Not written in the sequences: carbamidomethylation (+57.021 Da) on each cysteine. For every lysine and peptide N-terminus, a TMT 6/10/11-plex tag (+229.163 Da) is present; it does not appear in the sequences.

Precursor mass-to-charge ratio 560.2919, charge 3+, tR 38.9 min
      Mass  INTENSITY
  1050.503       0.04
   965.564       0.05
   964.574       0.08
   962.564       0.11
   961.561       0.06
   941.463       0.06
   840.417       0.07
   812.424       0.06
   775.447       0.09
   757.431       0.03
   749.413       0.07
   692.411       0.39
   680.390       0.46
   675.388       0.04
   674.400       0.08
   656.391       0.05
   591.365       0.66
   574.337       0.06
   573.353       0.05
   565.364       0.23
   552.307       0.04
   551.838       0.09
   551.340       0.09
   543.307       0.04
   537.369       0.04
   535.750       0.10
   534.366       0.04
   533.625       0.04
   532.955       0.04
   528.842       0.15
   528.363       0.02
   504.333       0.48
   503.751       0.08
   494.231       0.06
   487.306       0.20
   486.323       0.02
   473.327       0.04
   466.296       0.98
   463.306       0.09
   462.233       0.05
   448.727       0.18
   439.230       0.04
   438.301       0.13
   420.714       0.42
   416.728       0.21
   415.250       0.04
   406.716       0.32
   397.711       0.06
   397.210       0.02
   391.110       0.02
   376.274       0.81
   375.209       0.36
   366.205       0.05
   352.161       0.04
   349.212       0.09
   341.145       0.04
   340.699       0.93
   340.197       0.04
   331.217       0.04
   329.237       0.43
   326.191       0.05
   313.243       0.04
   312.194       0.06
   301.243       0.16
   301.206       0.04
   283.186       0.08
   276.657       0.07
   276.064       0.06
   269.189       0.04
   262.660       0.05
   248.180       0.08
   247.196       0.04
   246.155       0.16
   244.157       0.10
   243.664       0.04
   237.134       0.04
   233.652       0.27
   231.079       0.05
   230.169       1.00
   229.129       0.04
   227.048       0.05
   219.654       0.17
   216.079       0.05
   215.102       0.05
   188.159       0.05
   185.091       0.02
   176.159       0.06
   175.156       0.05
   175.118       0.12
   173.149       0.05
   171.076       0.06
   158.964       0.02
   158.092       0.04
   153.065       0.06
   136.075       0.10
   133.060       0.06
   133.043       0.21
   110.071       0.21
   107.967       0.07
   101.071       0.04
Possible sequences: {"VHVDCM(+15.99)TSQK": "99%"}
Molecular formula: C64[13C]8H121N17[15N]2O22S2
Mass error: -2.7 ppm
Share of listed intensity explained: 66%
Bonds covered: 9 of 9
From protein: Multifunctional protein CAD (Cad, B2RQC6)
Residues: 1451-1460
Species: Mus musculus
Neutral mass: 1677.854 Da
Order not shown by the fragments: none
Identified fragments: 101.071 is immonium Q; 110.071 is immonium H; 133.043 is immonium C(cam); 215.102 is internal VD; 230.169 is cleaved tag; 233.652 is b2++; 237.134 is internal HV; 244.157 is y2-NH3++; 276.064 is internal DC; 283.186 is b3++; 301.243 is a1+; 329.237 is b1+; 340.699 is b4++; 352.161 is internal HVD; 376.274 is y1+; 420.714 is b5++; 438.301 is a2+; 466.296 is b2+; 486.323 is y2-H2O+; 487.306 is y2-NH3+; 494.231 is b6++; 504.333 is y2+; 535.750 is b7-H2O++; 537.369 is a3+; 565.364 is b3+; 573.353 is y3-H2O+; 574.337 is y3-NH3+; 591.365 is y3+; 674.400 is y4-H2O+; 675.388 is y4-NH3+; 680.390 is b4+; 692.411 is y4+; 775.447 is y5-CH4SO+; 812.424 is a5+; 840.417 is b5+; 1050.503 is y7-CH4SO+

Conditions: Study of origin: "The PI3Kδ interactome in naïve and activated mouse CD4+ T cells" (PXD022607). Sample organism: Mus musculus. Experimental condition: material: CD4+ T cell blasts; extract: streptavidin affinity purification; mixed: p110δ-AviTag vs control pull-down, unstimulated vs TCR-stimulated. Digestion of the proteins employed trypsin. Instrument: Q Exactive Plus, HCD.